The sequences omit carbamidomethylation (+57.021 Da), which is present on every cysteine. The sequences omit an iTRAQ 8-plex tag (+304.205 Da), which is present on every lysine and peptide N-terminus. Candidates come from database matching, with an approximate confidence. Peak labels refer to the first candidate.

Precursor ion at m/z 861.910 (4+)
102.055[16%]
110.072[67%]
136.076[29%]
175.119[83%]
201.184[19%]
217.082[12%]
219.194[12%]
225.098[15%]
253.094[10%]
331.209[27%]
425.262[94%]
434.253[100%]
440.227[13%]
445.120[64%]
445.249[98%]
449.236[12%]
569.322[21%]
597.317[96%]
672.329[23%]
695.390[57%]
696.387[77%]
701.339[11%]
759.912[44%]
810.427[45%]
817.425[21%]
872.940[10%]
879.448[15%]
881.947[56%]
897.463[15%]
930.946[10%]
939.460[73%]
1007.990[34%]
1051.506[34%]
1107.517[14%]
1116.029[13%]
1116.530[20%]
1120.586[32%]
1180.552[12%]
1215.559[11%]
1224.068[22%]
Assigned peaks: 175.119: y1 | 425.262: y3 | 1120.586: y9 | 695.390: y11++ | 759.912: y12++ | 817.425: y13++ | 881.947: y14++ | 939.460: y15++ | 1007.990: y16++ | 672.329: y16+++ | 1051.506: y17++ | 701.339: y17+++ | 1116.029: y18++ | 1180.552: y19++ | 1224.068: y20++ | 434.253: b1 | 597.317: b2 | 696.387: b3 | 810.427: b4 | 897.463: b5 | 872.940: y14-H2O++ | 930.946: y15-NH3++ | 1107.517: y18-NH3++ | 1215.559: y20-NH3++ | 879.448: b5-H2O | 569.322: a2 | 217.082: int SE | 225.098: int SH | 253.094: int HD | 102.055: immonium E | 110.072: immonium H | 136.076: immonium Y | 1116.530: y18++ iso1
Peptide: EYVNSTSEESHDEDEIRPVQQQDLHR, firm
PTMs: only the fixed ones
Chemical formula: C136[13C]7H222N43[15N]O55
Theoretical neutral mass: 3443.6132 Da
Matched intensity: 83%

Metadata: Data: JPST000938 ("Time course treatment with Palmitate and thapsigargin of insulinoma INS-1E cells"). Material from Rattus rattus was analysed. Conditions of this sample: material: INS-1E insulinoma cells; strain: INS-1E. Enzymatic digestion was performed using trypsin. The fragmentation method was HCD, and the measurements were made on LTQ Orbitrap Velos.